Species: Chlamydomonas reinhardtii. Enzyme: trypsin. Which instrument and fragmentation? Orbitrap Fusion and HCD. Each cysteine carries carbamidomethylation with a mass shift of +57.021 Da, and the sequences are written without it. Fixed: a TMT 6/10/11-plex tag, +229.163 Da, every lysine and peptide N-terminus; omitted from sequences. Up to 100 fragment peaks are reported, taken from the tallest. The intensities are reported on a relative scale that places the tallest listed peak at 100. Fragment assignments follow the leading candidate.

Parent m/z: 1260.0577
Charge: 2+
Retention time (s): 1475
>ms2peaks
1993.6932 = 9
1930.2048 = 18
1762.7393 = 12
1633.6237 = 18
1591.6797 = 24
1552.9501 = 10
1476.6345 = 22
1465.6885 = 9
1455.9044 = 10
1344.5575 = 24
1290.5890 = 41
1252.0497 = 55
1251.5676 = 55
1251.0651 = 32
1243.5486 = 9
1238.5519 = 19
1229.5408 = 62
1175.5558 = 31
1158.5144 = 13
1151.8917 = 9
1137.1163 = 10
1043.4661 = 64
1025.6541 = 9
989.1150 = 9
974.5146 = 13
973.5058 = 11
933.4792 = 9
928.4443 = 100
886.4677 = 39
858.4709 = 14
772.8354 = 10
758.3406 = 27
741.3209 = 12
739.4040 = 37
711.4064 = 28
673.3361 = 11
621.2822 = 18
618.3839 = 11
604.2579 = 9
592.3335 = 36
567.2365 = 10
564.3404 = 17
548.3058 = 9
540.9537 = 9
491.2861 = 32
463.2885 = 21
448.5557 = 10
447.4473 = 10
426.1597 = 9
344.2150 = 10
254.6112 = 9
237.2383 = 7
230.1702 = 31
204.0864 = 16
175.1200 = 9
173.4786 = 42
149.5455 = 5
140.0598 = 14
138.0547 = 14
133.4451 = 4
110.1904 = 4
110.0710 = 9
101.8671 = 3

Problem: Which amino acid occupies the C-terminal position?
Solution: Arginine, i.e. R.

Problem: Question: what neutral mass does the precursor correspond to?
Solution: 2518.101 Da, from (m/z − 1.00728) × 2.

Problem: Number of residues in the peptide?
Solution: It has 21 residues.

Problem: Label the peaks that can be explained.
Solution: 110.0710 is imm H | 175.1200 is y1 | 230.1702 is whole tag | 344.2150 is b2 | 426.1597 is int(HCQ) | 463.2885 is a3 | 491.2861 is b3 | 564.3404 is a4 | 592.3335 is b4 | 604.2579 is y5-NH3 | 621.2822 is y5 | 711.4064 is a5 | 739.4040 is b5 | 741.3209 is y6-NH3 | 758.3406 is y6 | 858.4709 is a6 | 886.4677 is b6 | 928.4443 is y8 | 973.5058 is b7 | 974.5146 is b7 isotope | 1043.4661 is y9 | 1158.5144 is y10 | 1175.5558 is b9 | 1229.5408 is y11 | 1251.0651 is prec-H2O++ | 1251.5676 is prec-NH3++ | 1290.5890 is b10 | 1344.5575 is y12 | 1476.6345 is b12 | 1591.6797 is b13 | 1762.7393 is y16-H2O

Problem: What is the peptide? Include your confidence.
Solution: GGFTFFSSDDADDAVHCQGTR
Estimated probability: 0.99
Runners-up: none close

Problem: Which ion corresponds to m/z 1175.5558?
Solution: The peak at m/z 1175.5558 belongs to b9, i.e. the first 9 residues (GGFTFFSSD), charge 1+.

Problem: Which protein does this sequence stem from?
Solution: Uncharacterized protein (CHLRE_07g321400v5, A0A2K3DJ22), residues 117 to 137.